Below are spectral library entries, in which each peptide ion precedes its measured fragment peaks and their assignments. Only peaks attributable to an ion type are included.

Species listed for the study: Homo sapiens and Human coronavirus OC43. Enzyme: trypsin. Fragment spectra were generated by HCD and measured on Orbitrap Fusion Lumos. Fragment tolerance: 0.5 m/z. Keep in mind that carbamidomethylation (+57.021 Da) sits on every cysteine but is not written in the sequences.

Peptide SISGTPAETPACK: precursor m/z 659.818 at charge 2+
(173.14 : 65) a2
(201.11 : 24) b2
(270.20 : 5) b3-H2O
(288.15 : 6) b3
(307.10 : 5) y2
(327.27 : 6) b4-H2O
(437.18 : 29) y8^2+
(446.24 : 7) b5
(475.23 : 40) y4
(476.41 : 8) y4 iso1
(550.72 : 9) y11-H2O^2+
(576.22 : 16) y5
(577.07 : 6) y5 iso1
(586.28 : 16) a7
(650.74 : 10) precursor-H2O^2+
(705.26 : 7) y6
(776.32 : 9) y7
(873.36 : 100) y8
(874.46 : 24) y8 iso1
(956.42 : 8) y9-H2O
(1031.39 : 11) y10
(1100.54 : 7) y11-H2O
Chance of being right: 99%

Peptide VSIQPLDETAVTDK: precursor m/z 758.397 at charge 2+
(147.15 : 2) y1
(159.12 : 2) a2
(187.13 : 6) b2
(262.12 : 2) y2
(282.21 : 16) b3-H2O
(300.18 : 4) b3
(363.20 : 6) y3
(410.25 : 2) b4-H2O
(428.37 : 7) b4
(462.29 : 7) y4
(533.29 : 4) y5
(544.88 : 11) y10^2+
(599.89 : 15) y11-H2O^2+
(609.10 : 4) y11^2+
(634.30 : 4) y6
(763.32 : 10) y7
(878.49 : 10) y8
(991.44 : 4) y9
(1088.79 : 100) y10
(1199.52 : 8) y11-NH3
(1200.63 : 4) y11-NH3 iso1
(1216.60 : 4) y11
(1217.64 : 2) y11 iso1
Chance of being right: 99%

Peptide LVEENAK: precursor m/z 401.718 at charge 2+
(129.07 : 40) y1-H2O
(147.08 : 15) y1
(185.23 : 100) a2
(200.16 : 12) y2-H2O
(213.18 : 18) b2
(218.27 : 20) y2
(315.23 : 19) y3-NH3
(332.24 : 25) y3
(461.39 : 26) y4
(585.18 : 6) b5
(590.26 : 79) y5
(591.31 : 9) y5 iso1
(689.42 : 60) y6
Chance of being right: 99%

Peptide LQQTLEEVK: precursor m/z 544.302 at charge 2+
(129.18 : 12) y1-H2O
(147.12 : 16) y1
(214.19 : 5) a2
(225.17 : 20) b2-NH3
(242.20 : 40) b2
(246.27 : 13) y2
(370.19 : 5) b3
(375.28 : 9) y3
(478.97 : 35) y8-H2O^2+
(487.91 : 7) y8^2+
(504.23 : 14) y4
(617.58 : 13) y5
(718.52 : 36) y6
(846.58 : 100) y7
(957.45 : 17) y8-NH3
(958.53 : 5) y8-NH3 iso1
(974.43 : 9) y8
Chance of being right: 99%